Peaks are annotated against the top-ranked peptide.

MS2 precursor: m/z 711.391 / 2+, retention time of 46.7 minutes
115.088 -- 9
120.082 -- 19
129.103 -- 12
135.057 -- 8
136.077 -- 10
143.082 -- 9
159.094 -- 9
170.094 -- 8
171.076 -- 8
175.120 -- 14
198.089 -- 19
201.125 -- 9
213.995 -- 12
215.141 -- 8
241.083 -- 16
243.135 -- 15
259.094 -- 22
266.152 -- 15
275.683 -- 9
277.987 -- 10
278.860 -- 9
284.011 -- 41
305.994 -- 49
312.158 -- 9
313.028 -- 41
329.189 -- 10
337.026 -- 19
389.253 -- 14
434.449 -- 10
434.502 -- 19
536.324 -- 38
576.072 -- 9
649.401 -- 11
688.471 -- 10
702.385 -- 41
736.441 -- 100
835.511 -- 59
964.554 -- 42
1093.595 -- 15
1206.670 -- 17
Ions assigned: 175.12 -> y1 +R; 389.25 -> y3 +LT; 536.32 -> y4 +F; 649.40 -> y5 +L; 736.44 -> y6 +S; 835.51 -> y7 +V; 964.55 -> y8 +E; 1093.60 -> y9 +E; 1206.67 -> y10 +L; 329.19 -> b3 +QSL; 198.09 -> b2-H2O; 312.16 -> b3-NH3; 702.39 -> prec-H2O++; 201.13 -> SL internal; 215.14 -> LT internal; 241.08 -> EE-H2O internal; 243.14 -> LE internal; 259.09 -> EE internal; 120.08 -> F immonium
Peptide call: QSLEEVSLFLTR - near certain, 99%
Mods: none
Formula: C63H104N16O21
Calculated monoisotopic mass: 1420.7562 Da
Share of listed intensity explained: 60%
From protein: Pleckstrin homology domain-containing family S member 1 (PLEKHS1, Q5SXH7)
Protein's organism: Homo sapiens

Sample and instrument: Sampled organism(s): Homo sapiens. MS2 fragmentation method: HCD.